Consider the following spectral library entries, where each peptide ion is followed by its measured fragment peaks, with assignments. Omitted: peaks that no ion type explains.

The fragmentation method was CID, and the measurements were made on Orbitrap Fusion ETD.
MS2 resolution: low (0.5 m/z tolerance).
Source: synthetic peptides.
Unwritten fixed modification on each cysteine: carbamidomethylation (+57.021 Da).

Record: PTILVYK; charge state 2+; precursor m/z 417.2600
(129.1,4) <y1-H2O+>
(130.1,4) <y1-NH3+>
(147.0,7) <y1+>
(171.0,18) <a2+>
(181.0,8) <b2-H2O+>
(199.1,23) <b2+>
(292.1,4) <y2-H2O+>
(294.0,13) <b3-H2O+>
(310.2,16) <y2+>
(312.0,8) <b3+>
(397.2,6) <a4+>
(408.2,19) <p-H2O++>
(425.2,7) <b4+>
(506.3,5) <b5-H2O+>
(522.3,31) <y4+>
(523.2,6) <y4+ isotope>
(524.3,12) <b5+>
(525.3,2) <b5+ isotope>
(635.3,100) <y5+>
(636.3,20) <y5+ isotope>
(659.4,2) <a6+>
(669.3,4) <b6-H2O+>
(687.4,6) <b6+>
(718.3,3) <y6-H2O+>
(736.4,57) <y6+>
(737.4,14) <y6+ isotope>
How sure: near certain

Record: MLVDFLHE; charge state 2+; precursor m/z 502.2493
(217.0,35) <a2+>
(245.0,34) <b2+>
(285.0,3) <y2+>
(344.2,10) <b3+>
(398.1,4) <y3+>
(428.7,2) <b7++>
(459.2,4) <b4+>
(545.2,6) <y4+>
(546.1,2) <y4+ isotope>
(606.2,2) <b5+>
(660.2,29) <y5+>
(661.2,6) <y5+ isotope>
(719.3,2) <b6+>
(759.3,100) <y6+>
(760.3,24) <y6+ isotope>
(856.3,3) <b7+>
(872.3,11) <y7+>
(873.3,3) <y7+ isotope>
How sure: near certain

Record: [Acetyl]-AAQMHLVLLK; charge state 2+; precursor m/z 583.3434
(260.2,13) <y2+>
(313.1,16) <b3+>
(373.3,22) <y3+>
(444.1,10) <b4+>
(472.3,20) <y4+>
(491.3,18) <y8++>
(526.8,57) <y9++>
(553.2,13) <a5+>
(568.3,12) <y5-NH3+>
(574.1,100) <p-H2O++>
(694.3,25) <b6+>
(722.4,62) <y6+>
(723.3,12) <y6+ isotope>
(793.3,43) <b7+>
(794.3,7) <b7+ isotope>
(853.4,42) <y7+>
(854.4,11) <y7+ isotope>
(906.4,46) <b8+>
(907.5,11) <b8+ isotope>
(981.5,10) <y8+>
(1019.4,40) <b9+>
(1020.5,13) <b9+ isotope>
How sure: very likely

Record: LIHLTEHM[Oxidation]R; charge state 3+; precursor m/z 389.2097
(199.1,20) <a2+>
(227.1,7) <b2+>
(313.9,43) <y7+++>
(364.1,5) <b3+>
(383.2,6) <p-H2O+++>
(401.7,9) <y6++>
(461.2,6) <y7-H2O++>
(470.4,100) <y7++>
(526.7,7) <y8++>
(689.2,4) <y5+>
(690.2,1) <y5+ isotope>
How sure: near certain